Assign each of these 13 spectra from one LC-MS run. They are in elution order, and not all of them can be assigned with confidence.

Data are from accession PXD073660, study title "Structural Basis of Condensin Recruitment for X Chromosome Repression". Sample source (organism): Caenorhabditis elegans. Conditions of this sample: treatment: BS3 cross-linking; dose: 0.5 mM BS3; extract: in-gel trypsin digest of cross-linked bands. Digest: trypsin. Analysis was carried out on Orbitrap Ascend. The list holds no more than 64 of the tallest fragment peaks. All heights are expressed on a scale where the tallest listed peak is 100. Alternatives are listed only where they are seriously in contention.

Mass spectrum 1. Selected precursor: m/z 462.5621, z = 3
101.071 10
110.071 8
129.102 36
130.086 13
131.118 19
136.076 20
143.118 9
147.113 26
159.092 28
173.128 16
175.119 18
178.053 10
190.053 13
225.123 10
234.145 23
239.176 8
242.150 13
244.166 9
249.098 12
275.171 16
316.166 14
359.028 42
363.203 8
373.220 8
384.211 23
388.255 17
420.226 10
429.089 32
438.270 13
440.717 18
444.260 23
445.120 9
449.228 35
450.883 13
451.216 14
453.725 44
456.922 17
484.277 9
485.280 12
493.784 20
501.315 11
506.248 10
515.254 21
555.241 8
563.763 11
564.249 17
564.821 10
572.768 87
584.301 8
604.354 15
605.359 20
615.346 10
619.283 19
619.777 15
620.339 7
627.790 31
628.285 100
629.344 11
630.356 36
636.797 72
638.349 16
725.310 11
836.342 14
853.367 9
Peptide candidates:
1. LQDNW(ox)RHWSK - 50%
2. LQDNWRH(ox)WSK - 10%
3. LQDNWRHW(ox)SK - 10%
The site of the modification is ambiguous.
Neutral mass: 1384.664 Da
Labelled peaks (top candidate): 101.071 immonium Q | 110.071 immonium H | 129.102 y1-H2O+ | 130.086 y1-NH3+ | 147.113 y1+ | 159.092 immonium W | 225.123 b2-NH3+ | 234.145 y2+ | 242.150 b2+ | 420.226 y3+ | 449.228 y6-H2O++ | 506.248 y7-H2O++ | 515.254 y7++ | 563.763 y8-H2O++ | 564.249 y8-NH3++ | 572.768 y8++ | 627.790 y9-H2O++ | 628.285 y9-NH3++ | 636.797 y9++

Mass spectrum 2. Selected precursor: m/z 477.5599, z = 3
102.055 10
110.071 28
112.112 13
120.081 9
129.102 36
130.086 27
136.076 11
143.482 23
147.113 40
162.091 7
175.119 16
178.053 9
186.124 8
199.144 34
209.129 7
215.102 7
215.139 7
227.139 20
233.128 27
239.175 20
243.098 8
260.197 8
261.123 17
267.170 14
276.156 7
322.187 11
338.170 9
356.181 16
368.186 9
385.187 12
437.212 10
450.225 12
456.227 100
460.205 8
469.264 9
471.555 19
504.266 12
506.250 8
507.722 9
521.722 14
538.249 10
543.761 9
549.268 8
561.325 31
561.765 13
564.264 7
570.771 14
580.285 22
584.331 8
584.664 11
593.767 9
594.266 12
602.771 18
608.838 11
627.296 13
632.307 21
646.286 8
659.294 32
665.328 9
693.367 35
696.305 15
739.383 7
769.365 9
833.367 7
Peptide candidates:
1. (+26)-LSELEHM(ox)C(cam)LEK - 85%
Neutral mass: 1429.658 Da; Residues the ladder does not order: none
Labelled peaks: 102.055 immonium E | 110.071 immonium H | 112.112 a1+ | 129.102 y1-H2O+ | 130.086 y1-NH3+ | 147.113 y1+ | 199.144 a2+ | 209.129 b2-H2O+ | 227.139 b2+ | 276.156 y2+ | 338.170 b3-H2O+ | 356.181 b3+ | 368.186 b6++ | 456.227 parent-CH4SO+++ | 469.264 b4+ | 471.555 parent-H2O+++ | 506.250 y8-CH4SO++ | 521.722 b8++ | 538.249 y8++ | 549.268 y4+ | 570.771 y9-CH4SO++ | 593.767 y9-H2O++ | 594.266 y9-H2O++ isotope | 602.771 y9++ | 632.307 y5-CH4SO+ | 646.286 y10++ | 696.305 y5+ | 769.365 y6-CH4SO+ | 833.367 y6+

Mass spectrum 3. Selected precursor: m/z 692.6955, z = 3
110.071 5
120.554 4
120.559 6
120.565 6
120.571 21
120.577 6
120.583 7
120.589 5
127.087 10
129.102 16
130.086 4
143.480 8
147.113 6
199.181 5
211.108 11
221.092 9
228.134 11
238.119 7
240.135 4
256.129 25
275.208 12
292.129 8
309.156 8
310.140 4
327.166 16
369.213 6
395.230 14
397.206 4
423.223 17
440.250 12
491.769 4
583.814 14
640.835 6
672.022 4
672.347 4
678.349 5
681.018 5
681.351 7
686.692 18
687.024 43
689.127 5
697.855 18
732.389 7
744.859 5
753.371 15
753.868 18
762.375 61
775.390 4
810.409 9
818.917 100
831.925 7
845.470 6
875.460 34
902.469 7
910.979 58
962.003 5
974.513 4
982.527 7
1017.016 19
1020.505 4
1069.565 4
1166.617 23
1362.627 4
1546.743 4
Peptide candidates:
1. (+26)-QTAIIENNPSHLEQAEKK - 65%
Neutral mass: 2075.065 Da
Labelled peaks: 110.071 immonium H | 127.087 a1+ | 129.102 y1-H2O+ | 130.086 y1-NH3+ | 147.113 y1+ | 228.134 a2+ | 238.119 b2-H2O+ | 256.129 b2+ | 275.208 y2+ | 309.156 b3-H2O+ | 310.140 b3-NH3+ | 327.166 b3+ | 423.223 b4-NH3+ | 440.250 b4+ | 491.769 y8++ | 583.814 y10++ | 640.835 y11++ | 686.692 parent-H2O+++ | 687.024 parent-NH3+++ | 697.855 y12++ | 732.389 y6+ | 753.371 y13-H2O++ | 753.868 y13-NH3++ | 762.375 y13++ | 810.409 y14-NH3++ | 818.917 y14++ | 845.470 y7+ | 875.460 y15++ | 902.469 y16-NH3++ | 910.979 y16++ | 982.527 y8+ | 1069.565 y9+ | 1166.617 y10+

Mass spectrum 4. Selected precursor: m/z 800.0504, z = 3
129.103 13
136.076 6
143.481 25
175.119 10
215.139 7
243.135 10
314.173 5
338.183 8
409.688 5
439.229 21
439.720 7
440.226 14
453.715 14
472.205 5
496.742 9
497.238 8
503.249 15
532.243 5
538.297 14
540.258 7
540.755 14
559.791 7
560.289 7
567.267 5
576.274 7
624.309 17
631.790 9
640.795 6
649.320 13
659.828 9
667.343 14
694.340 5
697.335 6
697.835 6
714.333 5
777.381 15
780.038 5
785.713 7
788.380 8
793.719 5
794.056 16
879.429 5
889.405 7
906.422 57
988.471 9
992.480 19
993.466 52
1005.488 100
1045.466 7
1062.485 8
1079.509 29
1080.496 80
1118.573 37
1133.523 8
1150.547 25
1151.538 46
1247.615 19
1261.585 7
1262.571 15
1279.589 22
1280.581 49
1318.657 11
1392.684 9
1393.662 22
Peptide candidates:
1. KYELDQEVIEASNTQ(-nh3)EVTYR - 55%
2. KYELDQEVIEASN(-nh3)TQEVTYR - 20%
The site of the modification is ambiguous.
Neutral mass: 2397.129 Da
Labelled peaks (top candidate): 136.076 immonium Y | 175.119 y1+ | 215.139 internal EL-CO | 243.135 internal EL | 314.173 internal IEA | 338.183 y2+ | 439.229 y3+ | 453.715 b7++ | 472.205 internal DQEV | 497.238 y8++ | 503.249 b8++ | 532.243 y9-NH3++ | 538.297 y4+ | 540.755 y9++ | 559.791 b9++ | 560.289 b9++ isotope | 567.267 y10-H2O++ | 576.274 y10++ | 624.309 b10++ | 631.790 y11-H2O++ | 640.795 y11++ | 649.320 b5+ | 659.828 b11++ | 667.343 y5+ | 694.340 b12-H2O++ | 697.335 y12++ | 697.835 y12++ isotope | 777.381 b6+ | 794.056 parent-H2O+++ | 879.429 y7+ | 889.405 b7-NH3+ | 906.422 b7+ | 988.471 b8-NH3+ | 993.466 y8+ | 1005.488 b8+ | 1062.485 y9-H2O+ | 1080.496 y9+ | 1118.573 b9+ | 1133.523 y10-H2O+ | 1151.538 y10+ | 1247.615 b10+ | 1262.571 y11-H2O+ | 1280.581 y11+ | 1318.657 b11+ | 1393.662 y12+

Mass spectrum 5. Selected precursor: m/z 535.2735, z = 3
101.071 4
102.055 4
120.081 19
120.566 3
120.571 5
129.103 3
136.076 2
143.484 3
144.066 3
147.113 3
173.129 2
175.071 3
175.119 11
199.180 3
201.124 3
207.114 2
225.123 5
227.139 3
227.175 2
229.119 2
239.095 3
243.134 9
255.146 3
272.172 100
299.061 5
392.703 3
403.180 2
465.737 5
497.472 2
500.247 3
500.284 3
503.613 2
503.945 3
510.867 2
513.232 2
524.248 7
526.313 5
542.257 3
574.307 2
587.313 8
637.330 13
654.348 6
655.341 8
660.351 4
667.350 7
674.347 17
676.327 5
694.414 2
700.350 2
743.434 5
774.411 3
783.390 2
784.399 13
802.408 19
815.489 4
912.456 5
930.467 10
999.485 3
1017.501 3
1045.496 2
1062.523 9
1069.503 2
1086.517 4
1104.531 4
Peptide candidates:
1. (ac)-EVDRIFQSSIDPR - 85%
Neutral mass: 1602.799 Da; Residues the ladder does not order: E1-V2, D3-R4, I10-D11
Labelled peaks: 101.071 immonium Q | 102.055 immonium E | 120.081 immonium F | 144.066 a1+ | 173.129 internal SI-CO | 175.071 internal SS | 175.119 y1+ | 201.124 internal SI | 229.119 internal ID | 243.134 a2+ | 255.146 y2-NH3+ | 272.172 y2+ | 392.703 b6-H2O++ | 403.180 internal SSID | 465.737 b7++ | 500.247 b8-H2O++ | 500.284 y4+ | 524.248 b4-H2O+ | 542.257 b4+ | 587.313 y5+ | 637.330 b5-H2O+ | 655.341 b5+ | 667.350 y11++ | 674.347 y6+ | 774.411 a6+ | 784.399 b6-H2O+ | 802.408 b6+ | 912.456 b7-H2O+ | 930.467 b7+ | 999.485 b8-H2O+ | 1017.501 b8+ | 1086.517 b9-H2O+ | 1104.531 b9+

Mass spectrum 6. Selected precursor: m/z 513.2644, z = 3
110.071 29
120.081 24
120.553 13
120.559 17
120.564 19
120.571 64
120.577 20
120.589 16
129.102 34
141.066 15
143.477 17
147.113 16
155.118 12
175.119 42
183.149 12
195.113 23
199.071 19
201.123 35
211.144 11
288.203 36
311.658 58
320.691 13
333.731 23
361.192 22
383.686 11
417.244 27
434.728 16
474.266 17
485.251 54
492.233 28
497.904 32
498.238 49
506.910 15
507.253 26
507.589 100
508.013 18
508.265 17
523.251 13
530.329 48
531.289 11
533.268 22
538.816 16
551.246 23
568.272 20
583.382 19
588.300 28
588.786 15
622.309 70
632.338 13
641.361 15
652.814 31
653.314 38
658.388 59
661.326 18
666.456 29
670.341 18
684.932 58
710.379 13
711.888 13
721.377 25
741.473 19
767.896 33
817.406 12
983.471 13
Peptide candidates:
1. (+26)-KATVEDFVHYFR - 40%
Neutral mass: 1536.771 Da
Labelled peaks: 110.071 immonium H | 120.081 immonium F | 155.118 b1+ | 175.119 y1+ | 311.658 y4++ | 361.192 y5++ | 434.728 y6++ | 485.251 y3+ | 507.589 parent-NH3+++ | 622.309 y4+ | 653.314 b6-NH3+ | 670.341 b6+ | 721.377 y5+ | 817.406 b7+ | 983.471 y7+

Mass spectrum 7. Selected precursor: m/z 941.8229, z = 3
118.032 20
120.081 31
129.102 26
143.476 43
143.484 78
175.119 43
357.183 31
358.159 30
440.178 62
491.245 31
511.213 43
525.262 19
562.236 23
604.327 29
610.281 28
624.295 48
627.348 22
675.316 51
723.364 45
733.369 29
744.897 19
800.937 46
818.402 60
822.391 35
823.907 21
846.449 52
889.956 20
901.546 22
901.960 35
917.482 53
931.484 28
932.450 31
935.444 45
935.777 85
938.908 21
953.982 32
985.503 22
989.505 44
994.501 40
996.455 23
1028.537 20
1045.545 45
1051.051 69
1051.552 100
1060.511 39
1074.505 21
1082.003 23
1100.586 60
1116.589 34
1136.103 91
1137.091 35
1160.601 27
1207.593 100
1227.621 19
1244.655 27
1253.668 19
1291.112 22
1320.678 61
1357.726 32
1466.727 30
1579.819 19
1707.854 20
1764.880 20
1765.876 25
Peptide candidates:
1. LN(-nh3)GGDIAVLC(cam)QDKVLQAQALELTDAGK - 70%
Neutral mass: 2822.447 Da
Labelled peaks: 129.102 y1-H2O+ | 440.178 b5+ | 491.245 y5+ | 604.327 y6+ | 624.295 b7+ | 723.364 b8+ | 733.369 y7+ | 846.449 y8+ | 889.956 b17++ | 917.482 y9+ | 953.982 b18++ | 985.503 y18-H2O++ | 989.505 b19++ | 994.501 y18++ | 1028.537 y10-NH3+ | 1045.545 y10+ | 1051.051 y19++ | 1051.552 y19++ isotope | 1100.586 y20++ | 1116.589 y11+ | 1136.103 y21++ | 1227.621 y12-NH3+ | 1244.655 y12+ | 1357.726 y13+ | 1466.727 b14+ | 1579.819 b15+ | 1707.854 b16+

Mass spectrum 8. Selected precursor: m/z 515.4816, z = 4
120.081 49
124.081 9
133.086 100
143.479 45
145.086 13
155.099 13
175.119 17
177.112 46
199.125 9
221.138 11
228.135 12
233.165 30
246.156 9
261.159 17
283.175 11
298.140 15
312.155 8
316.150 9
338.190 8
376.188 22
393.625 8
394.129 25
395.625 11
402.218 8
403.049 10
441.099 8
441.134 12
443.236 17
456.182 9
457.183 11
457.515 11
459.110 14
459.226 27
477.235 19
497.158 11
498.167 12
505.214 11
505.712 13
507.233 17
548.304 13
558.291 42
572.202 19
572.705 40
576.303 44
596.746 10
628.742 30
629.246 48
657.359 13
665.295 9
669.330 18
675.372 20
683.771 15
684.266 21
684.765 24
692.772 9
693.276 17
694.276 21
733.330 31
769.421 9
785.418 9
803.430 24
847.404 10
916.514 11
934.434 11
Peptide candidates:
1. FLDTVVQLLEDPENM(ox)AR, carrying an iron(III) ion in place of three protons (+52.911 Da) at an undetermined site - 90%
Neutral mass: 2057.897 Da
Labelled peaks: 120.081 immonium F | 175.119 y1+ | 228.135 internal VQ | 233.165 a2+ | 246.156 y2+ | 261.159 b2+ | 298.140 internal DTV-H2O | 316.150 internal DTV | 376.188 b3+ | 443.236 y4-CH4SO+ | 459.226 b4-H2O+ | 477.235 b4+ | 507.233 y4+ | 558.291 b5-H2O+ | 572.202 y9++ | 576.303 b5+ | 596.746 y10-CH4SO++ | 628.742 y10++ | 657.359 b6-H2O+ | 669.330 y6-CH4SO+ | 675.372 b6+ | 683.771 y11-H2O++ | 684.266 y11-NH3++ | 684.765 y11-NH3++ isotope | 692.772 y11++ | 733.330 y6+ | 785.418 b7-H2O+ | 803.430 b7+ | 916.514 b8+

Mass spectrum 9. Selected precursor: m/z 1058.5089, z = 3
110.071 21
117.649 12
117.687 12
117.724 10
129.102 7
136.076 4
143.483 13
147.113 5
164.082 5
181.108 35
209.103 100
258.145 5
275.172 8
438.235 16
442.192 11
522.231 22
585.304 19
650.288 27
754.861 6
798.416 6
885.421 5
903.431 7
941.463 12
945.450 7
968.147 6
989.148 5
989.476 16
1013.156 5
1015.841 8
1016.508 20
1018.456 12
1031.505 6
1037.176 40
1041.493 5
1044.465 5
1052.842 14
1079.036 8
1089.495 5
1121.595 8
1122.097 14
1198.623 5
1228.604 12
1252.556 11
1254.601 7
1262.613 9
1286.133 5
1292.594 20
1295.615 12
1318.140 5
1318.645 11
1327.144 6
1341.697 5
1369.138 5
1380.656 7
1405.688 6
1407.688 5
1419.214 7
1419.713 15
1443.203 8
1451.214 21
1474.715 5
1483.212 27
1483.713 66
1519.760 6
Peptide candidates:
1. HAPTDQPGVDAYKQM(ox)LISMLM(diox)NVFYQK - 50%
2. HAPTDQPGVDAYKQM(ox)LISM(diox)LMNVFYQK - 35%
The site of the modification is ambiguous.
Neutral mass: 3172.505 Da
Labelled peaks (top candidate): 110.071 immonium H | 129.102 y1-H2O+ | 136.076 immonium Y | 147.113 y1+ | 181.108 a2+ | 209.103 b2+ | 258.145 y2-NH3+ | 275.172 y2+ | 438.235 y3+ | 442.192 internal PTDQ | 522.231 b5+ | 585.304 y4+ | 650.288 b6+ | 754.861 b14++ | 798.416 y6+ | 885.421 b9-H2O+ | 903.431 b9+ | 941.463 b17++ | 989.148 y25+++ | 989.476 y25+++ isotope | 1018.456 b10+ | 1037.176 parent-CH4SO+++ | 1041.493 b19-H2O++ | 1052.842 parent-NH3+++ | 1089.495 b11+ | 1252.556 b12+ | 1262.613 y21++ | 1292.594 y10+ | 1318.140 y22-NH3++ | 1318.645 y22-NH3++ isotope | 1380.656 b13+ | 1405.688 y11+ | 1451.214 y25-CH4SO++ | 1483.212 y25++ | 1483.713 y25++ isotope

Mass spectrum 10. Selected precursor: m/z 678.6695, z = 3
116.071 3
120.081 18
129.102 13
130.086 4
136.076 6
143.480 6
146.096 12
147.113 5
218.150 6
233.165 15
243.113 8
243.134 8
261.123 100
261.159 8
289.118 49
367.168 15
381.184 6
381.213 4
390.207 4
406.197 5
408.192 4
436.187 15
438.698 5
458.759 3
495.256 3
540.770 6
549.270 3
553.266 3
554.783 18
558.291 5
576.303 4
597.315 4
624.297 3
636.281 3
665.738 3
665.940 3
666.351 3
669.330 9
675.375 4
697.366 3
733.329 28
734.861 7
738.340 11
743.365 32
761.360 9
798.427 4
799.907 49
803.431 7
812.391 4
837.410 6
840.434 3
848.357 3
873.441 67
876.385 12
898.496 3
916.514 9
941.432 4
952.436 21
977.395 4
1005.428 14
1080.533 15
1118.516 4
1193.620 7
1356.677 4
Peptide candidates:
1. (+26)-DFFIEYLKDVNENYAK - 80%
Neutral mass: 2032.987 Da
Labelled peaks: 120.081 immonium F | 129.102 y1-H2O+ | 130.086 y1-NH3+ | 136.076 immonium Y | 147.113 y1+ | 218.150 y2+ | 233.165 internal FI-CO | 243.134 internal IE | 261.123 a2+ | 261.159 internal FI | 289.118 b2+ | 381.213 y3+ | 406.197 internal IEY | 408.192 a3+ | 436.187 b3+ | 495.256 y4+ | 540.770 y9++ | 549.270 b4+ | 553.266 internal FIEY | 597.315 y10++ | 624.297 y5+ | 738.340 y6+ | 743.365 y12++ | 761.360 b12-H2O++ | 799.907 y13++ | 837.410 y7+ | 873.441 y14++ | 952.436 y8+ | 1080.533 y9+ | 1193.620 y10+ | 1356.677 y11+

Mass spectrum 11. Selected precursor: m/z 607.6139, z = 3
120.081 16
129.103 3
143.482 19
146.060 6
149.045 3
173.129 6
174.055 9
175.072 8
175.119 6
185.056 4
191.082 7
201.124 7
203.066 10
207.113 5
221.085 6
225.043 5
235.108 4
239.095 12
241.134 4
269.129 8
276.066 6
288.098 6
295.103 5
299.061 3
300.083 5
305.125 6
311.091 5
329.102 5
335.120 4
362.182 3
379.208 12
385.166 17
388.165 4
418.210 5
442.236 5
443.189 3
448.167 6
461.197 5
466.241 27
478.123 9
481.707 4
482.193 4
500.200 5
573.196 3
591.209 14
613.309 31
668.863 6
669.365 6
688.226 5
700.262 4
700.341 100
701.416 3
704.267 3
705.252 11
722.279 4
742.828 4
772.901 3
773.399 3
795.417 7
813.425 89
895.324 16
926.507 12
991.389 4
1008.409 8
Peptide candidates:
1. DSDC(cam)LNW(kyn)LLSFSGFR - 90%
Neutral mass: 1819.820 Da; Residues the ladder does not order: D1-S2, D3-C4, G13-F14
Labelled peaks: 120.081 immonium F | 173.129 internal LS-CO | 175.072 a2+ | 175.119 y1+ | 185.056 b2-H2O+ | 201.124 internal LS | 203.066 b2+ | 207.113 internal SF-CO | 235.108 internal SF | 276.066 internal DC(cam) | 300.083 b3-H2O+ | 305.125 internal NW(kyn) | 362.182 y3-NH3+ | 379.208 y3+ | 388.165 internal C(cam)LN | 418.210 internal LNW(kyn) | 466.241 y4+ | 478.123 b4+ | 573.196 b5-H2O+ | 591.209 b5+ | 613.309 y5+ | 688.226 b6-NH3+ | 700.341 y6+ | 705.252 b6+ | 795.417 y7-H2O+ | 813.425 y7+ | 895.324 b7+ | 926.507 y8+ | 991.389 b8-NH3+ | 1008.409 b8+

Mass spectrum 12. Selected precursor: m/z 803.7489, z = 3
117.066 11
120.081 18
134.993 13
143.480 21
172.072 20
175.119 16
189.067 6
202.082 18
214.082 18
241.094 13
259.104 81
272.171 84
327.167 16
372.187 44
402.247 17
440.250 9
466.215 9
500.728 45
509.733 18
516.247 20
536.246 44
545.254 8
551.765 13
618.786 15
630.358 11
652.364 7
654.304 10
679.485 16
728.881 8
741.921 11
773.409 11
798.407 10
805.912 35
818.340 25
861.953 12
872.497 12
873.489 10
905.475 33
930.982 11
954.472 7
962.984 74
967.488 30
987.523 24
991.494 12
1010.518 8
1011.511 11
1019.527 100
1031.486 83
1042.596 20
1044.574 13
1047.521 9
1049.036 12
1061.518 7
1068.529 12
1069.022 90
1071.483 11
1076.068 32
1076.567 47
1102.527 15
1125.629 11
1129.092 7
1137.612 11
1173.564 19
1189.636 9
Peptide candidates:
1. (cam)-SNILDSIC(cam)FIM(ox)GINKLDNIR - 70%
Neutral mass: 2408.225 Da
Labelled peaks: 117.066 a1+ | 120.081 immonium F | 175.119 y1+ | 241.094 b2-H2O+ | 259.104 b2+ | 372.187 b3+ | 402.247 y3+ | 630.358 y5+ | 861.953 y14++ | 872.497 y7+ | 905.475 y15++ | 930.982 y16-CH4SO++ | 954.472 y16-NH3++ | 962.984 y16++ | 987.523 y17-CH4SO++ | 1010.518 y17-H2O++ | 1019.527 y17++ | 1042.596 y9+ | 1061.518 b18++ | 1076.068 y18++ | 1076.567 y18++ isotope | 1189.636 y10+

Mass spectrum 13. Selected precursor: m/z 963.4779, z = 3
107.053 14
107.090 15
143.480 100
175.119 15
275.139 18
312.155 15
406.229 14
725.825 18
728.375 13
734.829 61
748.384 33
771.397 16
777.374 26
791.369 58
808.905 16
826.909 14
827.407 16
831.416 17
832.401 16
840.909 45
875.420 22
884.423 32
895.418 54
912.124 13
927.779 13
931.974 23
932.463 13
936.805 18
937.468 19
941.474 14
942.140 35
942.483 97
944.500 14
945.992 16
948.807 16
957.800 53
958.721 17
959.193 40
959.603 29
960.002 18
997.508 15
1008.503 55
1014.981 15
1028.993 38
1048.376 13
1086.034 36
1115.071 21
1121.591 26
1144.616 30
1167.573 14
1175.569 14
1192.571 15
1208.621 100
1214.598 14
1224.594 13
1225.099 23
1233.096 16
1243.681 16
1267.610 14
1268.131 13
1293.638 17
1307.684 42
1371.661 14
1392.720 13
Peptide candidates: no confident match
Neutral mass: 2887.412 Da